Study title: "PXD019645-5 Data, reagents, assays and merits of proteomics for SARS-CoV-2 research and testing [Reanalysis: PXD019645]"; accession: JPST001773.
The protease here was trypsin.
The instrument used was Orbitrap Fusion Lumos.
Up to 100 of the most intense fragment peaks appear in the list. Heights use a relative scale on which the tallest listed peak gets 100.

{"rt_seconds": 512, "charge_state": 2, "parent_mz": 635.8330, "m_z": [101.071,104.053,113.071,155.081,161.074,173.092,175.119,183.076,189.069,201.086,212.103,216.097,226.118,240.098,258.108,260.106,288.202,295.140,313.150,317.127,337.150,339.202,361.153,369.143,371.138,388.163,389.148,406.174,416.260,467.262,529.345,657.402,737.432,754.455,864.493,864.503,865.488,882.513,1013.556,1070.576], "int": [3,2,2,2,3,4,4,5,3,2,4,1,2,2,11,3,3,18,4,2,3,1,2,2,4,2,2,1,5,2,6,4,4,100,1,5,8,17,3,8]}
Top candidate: EAGMQPQLQIR
Assignment confidence: 0.99
Other possibilities: none in contention
Modifications: none; Cleavages seen: 9 of 10; Neutral mass: 1269.651 Da; Order taken from the database: E1-A2
Fragment assignments: 754.455: y(6) | 882.513: y(7) | 258.108: b(3) | 865.488: y(7)-NH3 | 1070.576: y(9) | 529.345: y(4) | 183.076: b(2)-H2O | 416.260: y(3) | 175.119: y(1) | 371.138: b(4)-H2O | 173.092: a(2) | 737.432: y(6)-NH3 | 657.402: y(5) | 101.071: immonium Q | 288.202: y(2) | 189.069: GM internal | 161.074: GM-CO internal | 1013.556: y(8) | 260.106: MQ internal | 389.148: b(4) | 104.053: immonium M | 388.163: AGMQ internal | 317.127: GMQ internal | 467.262: QPQL internal | 226.118: QP internal | 361.153: a(4) | 240.098: b(3)-H2O | 201.086: b(2) | 339.202: PQL internal